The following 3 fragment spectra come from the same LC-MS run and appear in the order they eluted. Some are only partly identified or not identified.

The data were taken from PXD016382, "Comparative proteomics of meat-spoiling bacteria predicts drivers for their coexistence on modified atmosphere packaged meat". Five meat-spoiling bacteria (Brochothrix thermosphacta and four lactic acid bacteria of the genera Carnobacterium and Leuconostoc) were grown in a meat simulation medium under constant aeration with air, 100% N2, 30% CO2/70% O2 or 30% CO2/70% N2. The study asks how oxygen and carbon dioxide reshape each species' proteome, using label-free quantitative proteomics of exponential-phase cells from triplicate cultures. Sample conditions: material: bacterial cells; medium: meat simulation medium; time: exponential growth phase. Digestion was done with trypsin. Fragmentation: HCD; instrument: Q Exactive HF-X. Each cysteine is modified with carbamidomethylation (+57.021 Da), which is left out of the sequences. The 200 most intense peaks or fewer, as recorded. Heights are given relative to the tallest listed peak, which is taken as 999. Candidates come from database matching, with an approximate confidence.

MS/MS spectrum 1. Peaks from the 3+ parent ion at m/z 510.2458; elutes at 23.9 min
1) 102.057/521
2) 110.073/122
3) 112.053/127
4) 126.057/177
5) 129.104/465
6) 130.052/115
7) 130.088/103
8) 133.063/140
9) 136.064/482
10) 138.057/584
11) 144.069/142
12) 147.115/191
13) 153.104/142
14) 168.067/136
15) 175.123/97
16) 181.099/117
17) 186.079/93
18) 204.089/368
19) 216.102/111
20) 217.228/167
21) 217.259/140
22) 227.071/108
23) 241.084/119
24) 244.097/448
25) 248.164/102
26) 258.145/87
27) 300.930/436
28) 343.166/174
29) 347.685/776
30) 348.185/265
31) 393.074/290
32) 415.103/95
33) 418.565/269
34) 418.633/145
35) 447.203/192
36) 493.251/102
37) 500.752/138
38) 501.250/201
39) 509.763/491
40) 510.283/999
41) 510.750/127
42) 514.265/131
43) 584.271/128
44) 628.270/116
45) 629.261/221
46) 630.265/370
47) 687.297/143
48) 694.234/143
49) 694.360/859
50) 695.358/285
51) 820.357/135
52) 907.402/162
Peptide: unknown
Measured neutral mass: 1527.716 Da

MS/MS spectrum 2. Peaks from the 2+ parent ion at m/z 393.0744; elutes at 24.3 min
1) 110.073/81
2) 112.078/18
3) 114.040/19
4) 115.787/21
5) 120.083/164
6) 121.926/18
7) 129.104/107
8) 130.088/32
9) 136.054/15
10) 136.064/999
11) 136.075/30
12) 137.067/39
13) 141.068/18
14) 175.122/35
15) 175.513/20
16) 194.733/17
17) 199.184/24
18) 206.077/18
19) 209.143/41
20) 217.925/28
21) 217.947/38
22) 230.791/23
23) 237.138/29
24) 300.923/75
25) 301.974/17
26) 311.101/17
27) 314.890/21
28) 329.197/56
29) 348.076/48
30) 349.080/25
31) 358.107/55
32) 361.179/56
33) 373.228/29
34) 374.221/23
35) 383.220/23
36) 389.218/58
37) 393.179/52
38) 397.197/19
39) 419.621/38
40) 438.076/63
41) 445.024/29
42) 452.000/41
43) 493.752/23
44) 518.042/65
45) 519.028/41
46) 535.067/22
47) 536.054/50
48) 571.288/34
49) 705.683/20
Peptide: no reliable match
Measured neutral mass: 784.134 Da

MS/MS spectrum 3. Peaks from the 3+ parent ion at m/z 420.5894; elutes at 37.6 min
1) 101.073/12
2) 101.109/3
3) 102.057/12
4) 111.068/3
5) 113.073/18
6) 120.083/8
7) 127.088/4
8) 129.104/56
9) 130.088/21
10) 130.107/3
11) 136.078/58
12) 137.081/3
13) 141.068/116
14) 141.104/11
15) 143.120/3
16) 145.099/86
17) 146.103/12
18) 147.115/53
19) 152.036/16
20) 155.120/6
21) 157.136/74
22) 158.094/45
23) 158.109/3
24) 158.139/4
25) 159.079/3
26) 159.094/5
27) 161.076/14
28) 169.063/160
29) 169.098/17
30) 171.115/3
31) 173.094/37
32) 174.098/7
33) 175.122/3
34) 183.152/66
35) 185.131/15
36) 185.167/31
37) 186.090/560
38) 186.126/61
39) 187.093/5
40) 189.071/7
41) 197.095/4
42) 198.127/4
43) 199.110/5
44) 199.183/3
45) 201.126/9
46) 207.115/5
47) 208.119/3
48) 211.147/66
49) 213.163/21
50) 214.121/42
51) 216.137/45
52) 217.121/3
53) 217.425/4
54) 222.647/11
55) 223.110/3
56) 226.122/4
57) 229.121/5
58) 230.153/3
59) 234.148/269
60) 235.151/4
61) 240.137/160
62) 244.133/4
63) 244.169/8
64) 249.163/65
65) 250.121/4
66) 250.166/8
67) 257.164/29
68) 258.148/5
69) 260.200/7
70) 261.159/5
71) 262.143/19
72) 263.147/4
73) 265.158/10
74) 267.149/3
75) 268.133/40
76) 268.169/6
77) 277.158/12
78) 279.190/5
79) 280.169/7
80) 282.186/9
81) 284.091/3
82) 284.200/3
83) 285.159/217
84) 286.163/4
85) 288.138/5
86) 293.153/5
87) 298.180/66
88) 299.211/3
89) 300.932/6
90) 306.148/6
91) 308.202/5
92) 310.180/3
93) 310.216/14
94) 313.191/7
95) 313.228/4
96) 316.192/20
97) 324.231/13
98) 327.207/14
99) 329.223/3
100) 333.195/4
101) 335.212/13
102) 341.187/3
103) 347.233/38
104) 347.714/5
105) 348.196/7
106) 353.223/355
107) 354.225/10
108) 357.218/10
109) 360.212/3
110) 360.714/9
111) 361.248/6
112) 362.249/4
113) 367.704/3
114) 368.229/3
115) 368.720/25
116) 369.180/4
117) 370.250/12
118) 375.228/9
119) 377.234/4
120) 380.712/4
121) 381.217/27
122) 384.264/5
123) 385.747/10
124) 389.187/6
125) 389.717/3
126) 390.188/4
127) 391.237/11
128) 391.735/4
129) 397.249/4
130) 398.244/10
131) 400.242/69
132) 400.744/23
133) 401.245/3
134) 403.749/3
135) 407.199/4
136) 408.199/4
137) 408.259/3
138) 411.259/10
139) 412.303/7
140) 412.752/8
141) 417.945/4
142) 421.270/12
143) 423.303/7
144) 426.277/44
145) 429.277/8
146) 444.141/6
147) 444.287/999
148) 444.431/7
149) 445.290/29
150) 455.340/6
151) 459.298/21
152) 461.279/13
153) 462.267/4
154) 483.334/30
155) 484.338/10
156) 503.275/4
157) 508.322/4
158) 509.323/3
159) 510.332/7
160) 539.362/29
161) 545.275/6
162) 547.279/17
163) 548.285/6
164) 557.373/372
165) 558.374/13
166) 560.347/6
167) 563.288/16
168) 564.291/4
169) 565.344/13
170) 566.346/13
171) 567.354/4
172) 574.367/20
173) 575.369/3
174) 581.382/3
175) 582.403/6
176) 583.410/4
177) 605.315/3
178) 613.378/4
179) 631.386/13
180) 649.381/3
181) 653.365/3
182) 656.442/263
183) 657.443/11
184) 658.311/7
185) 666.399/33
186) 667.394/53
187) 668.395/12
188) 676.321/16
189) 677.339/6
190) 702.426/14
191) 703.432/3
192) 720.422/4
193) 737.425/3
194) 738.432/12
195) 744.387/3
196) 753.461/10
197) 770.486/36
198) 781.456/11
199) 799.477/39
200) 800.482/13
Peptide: AIYIPAATPSKK (75%); or something unlisted (25%)
Measured neutral mass: 1258.746 Da
Peaks accounted for: Imm-K at 101.109, y1-H2O at 129.104, y1-NH3 at 130.088, y1-H2O isotope at 130.107, Imm-Y at 136.078, Imm-Y isotope at 137.081, y1 at 147.115, a2 at 157.136, a2 isotope at 158.139, b2 at 185.131, y4++ at 230.153, b3 at 348.196, y8-H2O++ at 391.237, y8-H2O++ isotope at 391.735, y8++ at 400.242, y8++ isotope at 400.744, y8++ 2nd isotope at 401.245, y4 at 459.298, b4 at 461.279, y5 at 560.347, y6-H2O at 613.378, y6 at 631.386, y7 at 702.426, y7 isotope at 703.432, y8 at 799.477, y8 isotope at 800.482
Another precursor seems to contribute: KALVAVEGDIDK, charge 3, m/z 419.91; its peaks: y2 at 262.143, b3 at 313.228, y3 at 375.228, b5 at 483.334, y5 at 547.279, b6 at 582.403, y6 at 676.321